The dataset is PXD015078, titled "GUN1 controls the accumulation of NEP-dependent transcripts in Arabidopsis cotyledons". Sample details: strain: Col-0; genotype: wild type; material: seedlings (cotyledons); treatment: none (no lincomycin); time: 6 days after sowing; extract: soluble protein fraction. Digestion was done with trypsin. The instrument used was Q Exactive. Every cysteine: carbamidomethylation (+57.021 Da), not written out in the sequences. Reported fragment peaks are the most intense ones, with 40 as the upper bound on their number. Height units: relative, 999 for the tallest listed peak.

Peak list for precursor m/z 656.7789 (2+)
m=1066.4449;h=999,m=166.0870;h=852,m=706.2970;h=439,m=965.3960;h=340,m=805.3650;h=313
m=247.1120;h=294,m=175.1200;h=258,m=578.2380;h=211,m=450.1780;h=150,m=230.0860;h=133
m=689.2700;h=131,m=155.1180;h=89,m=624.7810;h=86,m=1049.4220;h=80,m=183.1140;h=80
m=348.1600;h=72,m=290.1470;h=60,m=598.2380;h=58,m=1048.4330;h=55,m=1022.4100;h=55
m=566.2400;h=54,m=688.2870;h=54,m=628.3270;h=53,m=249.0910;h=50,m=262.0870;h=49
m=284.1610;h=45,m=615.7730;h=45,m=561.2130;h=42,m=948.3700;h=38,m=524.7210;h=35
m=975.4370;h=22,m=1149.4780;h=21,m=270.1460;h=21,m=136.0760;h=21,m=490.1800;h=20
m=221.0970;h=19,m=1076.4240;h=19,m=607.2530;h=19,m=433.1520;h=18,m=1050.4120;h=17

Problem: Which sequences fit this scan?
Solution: VM(ox)TCVQQCDR
Match probability: 99%

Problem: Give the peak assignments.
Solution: 175.1200 (y1); 183.1140 (b2-CH4SO); 221.0970 (int(M(ox)T-CO)); 247.1120 (b2); 249.0910 (int(M(ox)T)); 262.0870 (int(TC)); 284.1610 (b3-CH4SO); 290.1470 (y2); 348.1600 (b3); 433.1520 (y3-NH3); 450.1780 (y3); 490.1800 (b4-H2O); 524.7210 (y8-H2O^2); 561.2130 (y4-NH3); 578.2380 (y4); 598.2380 (y9-H2O^2); 624.7810 (prec-CH4SO^2); 688.2870 (y5-H2O); 689.2700 (y5-NH3); 706.2970 (y5); 805.3650 (y6); 948.3700 (y7-NH3); 965.3960 (y7); 1048.4330 (y8-H2O); 1049.4220 (y8-NH3); 1066.4449 (y8); 1149.4780 (y9-CH4SO)

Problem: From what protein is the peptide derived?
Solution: NAD-dependent malic enzyme 2, mitochondrial (NAD-ME2, Q8L7K9), residues 72 to 81; number of other genes with the same peptide: 3.

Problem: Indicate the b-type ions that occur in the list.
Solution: b2 and b3.

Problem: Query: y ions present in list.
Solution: y1, y2, y3, y4, y5, y6, y7 and y8.